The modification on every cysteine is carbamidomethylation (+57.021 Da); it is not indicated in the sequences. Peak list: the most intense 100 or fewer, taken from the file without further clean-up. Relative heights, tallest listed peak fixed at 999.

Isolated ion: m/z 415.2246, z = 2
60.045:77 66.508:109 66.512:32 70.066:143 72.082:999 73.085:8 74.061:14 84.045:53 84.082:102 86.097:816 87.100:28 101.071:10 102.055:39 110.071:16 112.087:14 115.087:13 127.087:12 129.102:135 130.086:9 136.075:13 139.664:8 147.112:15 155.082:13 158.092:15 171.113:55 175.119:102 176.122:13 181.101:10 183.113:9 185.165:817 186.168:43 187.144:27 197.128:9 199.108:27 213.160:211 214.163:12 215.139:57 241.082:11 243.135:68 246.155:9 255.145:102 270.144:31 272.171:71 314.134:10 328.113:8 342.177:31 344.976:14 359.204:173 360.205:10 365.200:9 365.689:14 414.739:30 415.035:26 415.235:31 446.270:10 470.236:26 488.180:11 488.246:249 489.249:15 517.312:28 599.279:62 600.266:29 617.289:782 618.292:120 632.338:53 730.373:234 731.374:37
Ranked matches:
- VLEESPR (confidence 0.99)
Calculated monoisotopic mass: 828.4341 Da | Precursor mass error: +0.6 ppm | Matched intensity: 86% | Observed mass: 828.435 Da | Order not fixed by the main ion series: none
Marked peaks:
60.045 → immonium S
70.066 → immonium P
72.082 → immonium V
73.085 → immonium V iso1
84.045 → immonium E-H2O
86.097 → immonium L/I
87.100 → immonium L/I iso1
102.055 → immonium E
112.087 → immonium R-NH3
158.092 → y1-NH3
175.119 → y1
176.122 → y1 iso1
185.165 → a2
186.168 → a2 iso1
213.160 → b2
214.163 → b2 iso1
215.139 → internal LE-CO
243.135 → internal LE
255.145 → y2-NH3
272.171 → y2
314.134 → internal ESP
342.177 → y3-NH3
359.204 → y3
360.205 → y3 iso1
365.689 → y6(2+)
470.236 → y4-H2O
488.246 → y4
489.249 → y4 iso1
599.279 → y5-H2O
600.266 → y5-NH3
617.289 → y5
618.292 → y5 iso1
730.373 → y6
731.374 → y6 iso1

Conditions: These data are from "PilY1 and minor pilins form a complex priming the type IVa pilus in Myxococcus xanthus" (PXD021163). Biological source: Myxococcus xanthus DK 1622. Experimental condition: strain: DK1622 derivative. Proteolytic enzyme: trypsin. Spectra were acquired on Q Exactive.